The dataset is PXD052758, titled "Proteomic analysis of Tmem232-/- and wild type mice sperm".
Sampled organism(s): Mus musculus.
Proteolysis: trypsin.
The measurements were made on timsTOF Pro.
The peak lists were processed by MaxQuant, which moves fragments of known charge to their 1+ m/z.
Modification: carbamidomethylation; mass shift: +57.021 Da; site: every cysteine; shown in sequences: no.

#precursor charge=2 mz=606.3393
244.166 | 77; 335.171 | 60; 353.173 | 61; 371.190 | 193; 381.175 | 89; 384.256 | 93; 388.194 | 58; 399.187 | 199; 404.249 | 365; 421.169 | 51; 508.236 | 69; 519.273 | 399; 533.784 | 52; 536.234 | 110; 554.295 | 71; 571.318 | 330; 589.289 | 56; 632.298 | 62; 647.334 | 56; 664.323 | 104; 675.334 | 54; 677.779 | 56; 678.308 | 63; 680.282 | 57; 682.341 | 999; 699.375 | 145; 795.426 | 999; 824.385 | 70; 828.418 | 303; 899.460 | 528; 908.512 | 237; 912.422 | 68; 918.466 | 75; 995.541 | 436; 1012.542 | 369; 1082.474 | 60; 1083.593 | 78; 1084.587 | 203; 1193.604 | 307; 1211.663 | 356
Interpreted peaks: 384.256 is b4, 533.784 is y10-NH3 2+, 554.295 is y5-NH3, 571.318 is y5, 682.341 is y6-NH3, 699.375 is y6, 828.418 is y7, 899.460 is y8, 1012.542 is y9, 1083.593 is y10, 1211.663 is precursor
Interpretation: KALAEQPEGLR (99%)
Modified residues: none
Molecular formula: C52H90N16O17
Calculated monoisotopic mass: 1210.6670 Da
Precursor error: -2.4 ppm
Explained intensity: 41%
Backbone bonds with an ion: 6 of 10
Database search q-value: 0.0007
From protein: Prominin-2 (Prom2, Q3UUY6)
Position in protein: 376-386
Taxon: Mus musculus
Neutral mass: 1210.664 Da